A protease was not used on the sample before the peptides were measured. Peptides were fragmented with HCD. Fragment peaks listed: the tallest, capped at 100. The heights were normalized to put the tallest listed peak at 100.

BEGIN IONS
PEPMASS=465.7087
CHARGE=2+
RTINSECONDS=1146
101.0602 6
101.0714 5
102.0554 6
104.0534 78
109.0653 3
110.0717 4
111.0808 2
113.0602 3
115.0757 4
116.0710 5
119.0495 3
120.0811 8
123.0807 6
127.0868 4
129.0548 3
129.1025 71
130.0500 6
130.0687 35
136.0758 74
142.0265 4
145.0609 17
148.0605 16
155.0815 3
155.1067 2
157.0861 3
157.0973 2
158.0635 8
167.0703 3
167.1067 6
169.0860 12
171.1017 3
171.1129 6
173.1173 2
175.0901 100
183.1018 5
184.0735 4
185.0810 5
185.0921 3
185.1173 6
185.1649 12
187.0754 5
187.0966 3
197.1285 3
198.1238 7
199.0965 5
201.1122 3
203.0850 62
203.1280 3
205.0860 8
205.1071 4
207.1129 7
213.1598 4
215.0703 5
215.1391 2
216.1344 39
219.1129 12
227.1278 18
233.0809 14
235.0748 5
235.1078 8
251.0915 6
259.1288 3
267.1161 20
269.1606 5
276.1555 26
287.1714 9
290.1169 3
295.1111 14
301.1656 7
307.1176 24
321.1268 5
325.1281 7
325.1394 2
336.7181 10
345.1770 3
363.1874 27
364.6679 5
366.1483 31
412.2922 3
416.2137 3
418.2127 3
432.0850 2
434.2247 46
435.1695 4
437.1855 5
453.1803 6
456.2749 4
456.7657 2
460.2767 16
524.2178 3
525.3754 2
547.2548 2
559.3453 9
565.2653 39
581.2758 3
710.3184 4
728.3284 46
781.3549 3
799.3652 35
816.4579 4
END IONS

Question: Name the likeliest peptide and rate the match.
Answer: {"MAYMASKE": 0.99}

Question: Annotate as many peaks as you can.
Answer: 175.09 (a2+) | 104.05 (imm(M)) | 136.08 (imm(Y)) | 203.09 (b2+) | 728.33 (y6+) | 434.22 (y4+) | 216.13 (internal SK) | 565.27 (y5+) | 799.37 (y7+) | 366.15 (b3+) | 363.19 (y3+) | 276.16 (y2+) | 267.12 (internal YM-CO) | 148.06 (y1+) | 295.11 (internal YM) | 287.17 (internal ASK) | 235.11 (internal AY) | 198.12 (internal SK-H2O) | 207.11 (internal AY-CO) | 130.05 (y1-H2O+) | 453.18 (internal YMAS) | 102.06 (imm(E)) | 269.16 (internal ASK-H2O) | 364.67 (y6++) | 437.19 (internal AYMA) | 710.32 (y6-H2O+) | 416.21 (y4-H2O+) | 418.21 (internal MASK) | 290.12 (internal MAS) | 345.18 (y3-H2O+) | 781.35 (y7-H2O+) | 259.13 (y2-NH3+) | 547.25 (y5-H2O+)

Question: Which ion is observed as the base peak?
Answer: The peak at m/z 175.0901 comes from a2+, that is, the first 2 residues (MA), charge 1+, minus CO.

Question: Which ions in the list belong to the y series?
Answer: y1, y2, y3, y4, y5, y6 and y7.

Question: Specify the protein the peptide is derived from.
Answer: Glyceraldehyde-3-phosphate dehydrogenase (Gapdh, P16858), residues 326 to 333 (shared; other genes: 3).

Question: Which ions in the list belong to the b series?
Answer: b2 and b3.